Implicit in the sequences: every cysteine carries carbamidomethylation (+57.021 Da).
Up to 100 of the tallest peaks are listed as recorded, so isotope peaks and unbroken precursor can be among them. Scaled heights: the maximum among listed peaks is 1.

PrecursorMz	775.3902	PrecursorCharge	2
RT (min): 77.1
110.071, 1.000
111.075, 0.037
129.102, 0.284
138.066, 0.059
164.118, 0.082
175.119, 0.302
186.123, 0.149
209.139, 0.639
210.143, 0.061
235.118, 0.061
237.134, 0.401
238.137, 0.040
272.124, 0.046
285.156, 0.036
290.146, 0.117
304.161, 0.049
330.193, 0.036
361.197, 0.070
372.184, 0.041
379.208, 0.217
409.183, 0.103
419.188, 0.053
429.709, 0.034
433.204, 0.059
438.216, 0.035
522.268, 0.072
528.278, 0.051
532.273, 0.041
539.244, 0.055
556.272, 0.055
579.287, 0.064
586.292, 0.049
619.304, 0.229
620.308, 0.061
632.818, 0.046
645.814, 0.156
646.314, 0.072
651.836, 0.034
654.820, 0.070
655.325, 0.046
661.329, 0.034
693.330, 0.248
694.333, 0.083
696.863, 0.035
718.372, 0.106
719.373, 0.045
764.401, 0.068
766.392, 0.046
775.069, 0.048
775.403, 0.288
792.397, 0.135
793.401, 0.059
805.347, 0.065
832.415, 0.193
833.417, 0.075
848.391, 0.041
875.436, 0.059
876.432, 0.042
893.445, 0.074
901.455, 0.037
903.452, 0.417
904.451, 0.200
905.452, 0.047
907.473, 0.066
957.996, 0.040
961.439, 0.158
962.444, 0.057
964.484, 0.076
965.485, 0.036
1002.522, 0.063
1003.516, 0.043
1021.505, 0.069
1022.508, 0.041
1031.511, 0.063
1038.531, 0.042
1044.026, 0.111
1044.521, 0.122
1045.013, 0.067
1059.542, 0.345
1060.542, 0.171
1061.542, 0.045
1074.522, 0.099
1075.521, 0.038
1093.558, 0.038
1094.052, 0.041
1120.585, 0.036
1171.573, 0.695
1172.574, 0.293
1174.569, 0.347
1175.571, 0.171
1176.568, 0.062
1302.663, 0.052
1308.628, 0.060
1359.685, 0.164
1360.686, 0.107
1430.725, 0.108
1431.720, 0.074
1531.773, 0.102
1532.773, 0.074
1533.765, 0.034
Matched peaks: {"110.071": "imm(H)", "111.075": "imm(H) iso1", "175.119": "y(1)", "304.161": "y(2)", "361.197": "b(3)-H2O", "379.208": "b(3)", "433.204": "y(3)", "586.292": "y(10)²⁺", "645.814": "y(11)-H2O²⁺", "646.314": "y(11)-H2O²⁺ iso1", "654.820": "y(11)²⁺", "655.325": "y(11)²⁺ iso1", "766.392": "precursor-H2O²⁺", "805.347": "y(6)", "961.439": "y(8)", "962.444": "y(8) iso1", "1074.522": "y(9)", "1075.521": "y(9) iso1", "1171.573": "y(10)", "1172.574": "y(10) iso1", "1308.628": "y(11)"}
Sequence: LQHPLGVAWDEER
Certainty: 99%
Mods: none | Molecular formula: C69H104N20O21 | Monoisotopic mass: 1548.7685 Da | Error: -1.7 ppm | Explained intensity: 31% | Backbone bonds with an ion: 8 of 12 | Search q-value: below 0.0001 | Organism: Mus musculus | Measured neutral mass: 1548.766 Da | Residues whose order the peaks leave open: L1-Q2, G6-V7, A8-D10
Probably mixed in: HVGDLGNVTAGKDGVANVSIEDR, 3+, precursor 775.06. Ions: b(2) 237.134, y(2) 290.146, b(4) 409.183, y(3) 419.188, b(5) 522.268, y(4) 532.273, b(6) 579.287, y(5) 619.304, b(7) 693.330, y(6) 718.372, b(8) 792.397, y(7) 832.415, b(9) 893.445, y(8) 903.452, b(10) 964.484, y(9) 1002.522, b(11) 1021.505, y(10) 1059.542, y(11) 1174.569, y(12) 1302.663, y(13) 1359.685, y(14) 1430.725, y(15) 1531.773

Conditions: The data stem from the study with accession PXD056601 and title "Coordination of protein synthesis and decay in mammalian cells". Origin (species): Mus musculus. The peptides result from digestion with trypsin. For these measurements the instrument was Orbitrap Exploris 480 and fragmentation was done by HCD.